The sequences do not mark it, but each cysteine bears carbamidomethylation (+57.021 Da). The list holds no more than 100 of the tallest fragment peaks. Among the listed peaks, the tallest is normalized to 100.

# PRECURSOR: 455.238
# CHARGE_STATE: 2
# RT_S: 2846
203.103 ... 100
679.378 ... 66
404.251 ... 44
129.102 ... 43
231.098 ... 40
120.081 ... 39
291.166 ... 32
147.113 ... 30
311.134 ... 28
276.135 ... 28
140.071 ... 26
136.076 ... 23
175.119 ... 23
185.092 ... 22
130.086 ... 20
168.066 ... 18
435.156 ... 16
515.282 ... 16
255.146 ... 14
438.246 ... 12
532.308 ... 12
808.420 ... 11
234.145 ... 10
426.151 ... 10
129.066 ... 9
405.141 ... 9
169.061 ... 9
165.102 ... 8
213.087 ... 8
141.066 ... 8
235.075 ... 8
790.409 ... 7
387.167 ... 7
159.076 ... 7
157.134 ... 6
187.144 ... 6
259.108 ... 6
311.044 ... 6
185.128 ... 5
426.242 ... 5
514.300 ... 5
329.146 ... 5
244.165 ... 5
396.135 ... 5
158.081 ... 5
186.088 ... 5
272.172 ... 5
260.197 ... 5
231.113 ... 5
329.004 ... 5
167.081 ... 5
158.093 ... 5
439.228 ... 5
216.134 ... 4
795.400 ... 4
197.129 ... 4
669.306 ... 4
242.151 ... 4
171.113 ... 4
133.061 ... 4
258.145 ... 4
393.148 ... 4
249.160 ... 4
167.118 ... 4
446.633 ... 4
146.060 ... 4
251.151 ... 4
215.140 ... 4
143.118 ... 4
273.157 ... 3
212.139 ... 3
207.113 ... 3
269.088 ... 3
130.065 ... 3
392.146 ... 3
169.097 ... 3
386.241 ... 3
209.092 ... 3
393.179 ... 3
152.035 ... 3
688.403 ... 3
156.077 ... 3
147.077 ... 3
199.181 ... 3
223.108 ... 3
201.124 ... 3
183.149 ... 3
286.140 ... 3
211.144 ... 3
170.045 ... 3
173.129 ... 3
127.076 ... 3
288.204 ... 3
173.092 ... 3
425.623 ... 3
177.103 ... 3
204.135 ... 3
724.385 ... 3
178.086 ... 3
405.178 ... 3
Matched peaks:
  147.11 y1+ +K
  234.15 y2+ +S
  291.17 y3+ +G
  404.25 y4+ +L
  532.31 y5+ +Q
  679.38 y6+ +F
  808.42 y7+ +E
  231.10 b2+ +TE
  129.10 y1-H2O+
  130.09 y1-NH3+
  216.13 y2-H2O+
  273.16 y3-H2O+
  386.24 y4-H2O+
  514.30 y5-H2O+
  515.28 y5-NH3+
  258.15 y5-NH3++
  790.41 y7-H2O+
  213.09 b2-H2O+
  203.10 a2+
  143.12 internal LG-CO
  171.11 internal LG
  242.15 internal QL
  276.14 internal FQ
  387.17 internal EFQ-H2O
  405.18 internal EFQ
  120.08 immonium F
What it could be:
- TEFQLGSK, probability 0.99
Formula: C40H64N10O14
Calculated mass: 908.4603 Da
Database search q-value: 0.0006
Protein match: Mitotic checkpoint serine/threonine-protein kinase BUB1 (BUB1, O43683)
Protein positions: 778-785
Species: Homo sapiens

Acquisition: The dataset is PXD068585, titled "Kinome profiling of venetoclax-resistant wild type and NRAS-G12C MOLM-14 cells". The sample was taken from Homo sapiens. The sample: strain: MOLM-14; material: cells; genotype: NRAS G12C; extract: multiplexed kinase inhibitor bead enrichment. The digest was prepared with trypsin. MS/MS on Q Exactive HF, fragmentation by HCD.